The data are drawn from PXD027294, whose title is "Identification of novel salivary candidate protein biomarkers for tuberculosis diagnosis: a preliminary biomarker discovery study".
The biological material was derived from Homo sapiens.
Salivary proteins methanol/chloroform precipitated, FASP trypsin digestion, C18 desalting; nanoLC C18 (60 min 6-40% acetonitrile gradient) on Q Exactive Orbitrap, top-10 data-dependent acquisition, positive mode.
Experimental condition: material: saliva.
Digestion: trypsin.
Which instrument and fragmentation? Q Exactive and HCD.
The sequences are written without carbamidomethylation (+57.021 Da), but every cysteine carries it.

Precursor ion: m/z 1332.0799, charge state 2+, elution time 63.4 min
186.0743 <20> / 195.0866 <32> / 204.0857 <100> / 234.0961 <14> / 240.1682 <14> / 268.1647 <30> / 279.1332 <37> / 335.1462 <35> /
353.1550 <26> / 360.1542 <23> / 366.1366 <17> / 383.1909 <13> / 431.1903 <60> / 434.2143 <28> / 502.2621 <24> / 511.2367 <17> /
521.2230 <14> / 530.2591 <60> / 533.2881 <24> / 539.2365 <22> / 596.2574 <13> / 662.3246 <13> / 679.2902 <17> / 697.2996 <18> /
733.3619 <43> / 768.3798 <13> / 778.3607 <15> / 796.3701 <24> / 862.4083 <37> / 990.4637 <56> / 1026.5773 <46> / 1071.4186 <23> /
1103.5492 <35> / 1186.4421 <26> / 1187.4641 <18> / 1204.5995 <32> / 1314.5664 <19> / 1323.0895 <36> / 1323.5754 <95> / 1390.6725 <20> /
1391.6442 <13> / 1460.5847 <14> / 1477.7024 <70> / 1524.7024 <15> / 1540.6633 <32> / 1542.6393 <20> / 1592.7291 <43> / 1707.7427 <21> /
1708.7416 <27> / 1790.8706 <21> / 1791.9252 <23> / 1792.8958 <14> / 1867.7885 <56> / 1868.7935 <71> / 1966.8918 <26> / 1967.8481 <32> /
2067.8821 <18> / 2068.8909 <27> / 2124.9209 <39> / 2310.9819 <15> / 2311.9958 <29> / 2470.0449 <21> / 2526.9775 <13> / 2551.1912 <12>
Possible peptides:
* HGGTWGTVCDDSWTIQEAEVVCR, probability 99%
Mods: only the fixed ones | Formula: C112H167N33O39S2 | Calculated monoisotopic mass: 2662.1540 Da | Precursor mass error: -3.3 ppm | Neutral mass: 2662.145 Da
Marked peaks: b2 195.09; b3-H2O 234.10; y2 335.15; b4 353.16; y3 434.21; a5 511.24; b5-H2O 521.22; y4 533.29; b5 539.24; b6 596.26; y5 662.32; b7-H2O 679.29; b7 697.30; y6 733.36; a8 768.38; b8-H2O 778.36; b8 796.37; y7 862.41; y8 990.46; b10 1071.42; y9 1103.55; b11 1186.44; y10 1204.60; precursor-H2O++ 1323.09; precursor-NH3++ 1323.58; y11 1390.67; y12 1477.70; y13 1592.73; y14 1707.74; y14 13C 1708.74; y15 1867.79; y15 13C 1868.79; y16 1966.89; y17 2067.88; y17 13C 2068.89; y18 2124.92; y19 2310.98; b21-NH3 2312.00